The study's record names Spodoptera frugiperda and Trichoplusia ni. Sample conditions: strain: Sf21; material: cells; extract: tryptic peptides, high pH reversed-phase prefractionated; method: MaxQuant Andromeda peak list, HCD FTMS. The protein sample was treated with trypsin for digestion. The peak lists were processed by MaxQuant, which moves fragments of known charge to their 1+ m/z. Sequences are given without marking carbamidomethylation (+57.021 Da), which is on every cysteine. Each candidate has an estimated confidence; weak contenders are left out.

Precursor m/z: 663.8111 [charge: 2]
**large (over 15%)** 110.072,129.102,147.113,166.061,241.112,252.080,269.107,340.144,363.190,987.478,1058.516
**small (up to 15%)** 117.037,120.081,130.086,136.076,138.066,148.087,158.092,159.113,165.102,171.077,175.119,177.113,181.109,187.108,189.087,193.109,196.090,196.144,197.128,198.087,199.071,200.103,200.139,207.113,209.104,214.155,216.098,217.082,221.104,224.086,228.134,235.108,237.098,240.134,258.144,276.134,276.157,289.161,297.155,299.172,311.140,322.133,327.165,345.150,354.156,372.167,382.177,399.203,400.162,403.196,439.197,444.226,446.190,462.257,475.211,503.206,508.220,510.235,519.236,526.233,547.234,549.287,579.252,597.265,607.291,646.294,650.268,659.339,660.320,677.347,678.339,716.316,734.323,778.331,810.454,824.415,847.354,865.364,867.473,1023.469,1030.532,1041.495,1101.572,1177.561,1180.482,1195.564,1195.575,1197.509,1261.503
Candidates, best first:
  MHAYFQSVSEK: high
PTMs: none
Monoisotopic mass: 1325.6074 Da
Precursor mass error: +0.2 ppm
Bond coverage: 10 of 10
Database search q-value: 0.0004
Source protein: DNA topoisomerase I (LOC118273729, A0A2H1WTL6)
Residues: 471-481
Species: Spodoptera frugiperda
Fragment matches: {"110.072": "imm. H", "120.081": "imm. F", "129.102": "y1-18", "130.086": "y1-17", "136.076": "imm. Y", "147.113": "y1", "159.113": "SV-28 internal", "181.109": "HA-28 internal", "187.108": "SV internal", "189.087": "SE-28 internal", "198.087": "QS-18 internal", "199.071": "SE-18 internal", "207.113": "AY-28 internal", "209.104": "HA internal", "216.098": "QS internal", "217.082": "SE internal", "235.108": "AY internal", "241.112": "a2", "258.144": "y2-18", "269.107": "b2", "276.134": "FQ internal", "276.157": "y2", "311.140": "YF internal", "322.133": "b3-18", "340.144": "b3", "363.190": "y3", "372.167": "HAY internal", "382.177": "AYF internal", "439.197": "YFQ internal", "462.257": "y4", "475.211": "a4", "503.206": "b4", "510.235": "AYFQ internal", "519.236": "HAYF internal", "526.233": "b9^2", "549.287": "y5", "659.339": "y6-18", "660.320": "y6-17", "677.347": "y6", "778.331": "b6", "824.415": "y7", "847.354": "b7-18", "865.364": "b7", "987.478": "y8", "1041.495": "y9-17", "1058.516": "y9", "1177.561": "y10-18", "1195.575": "y10"}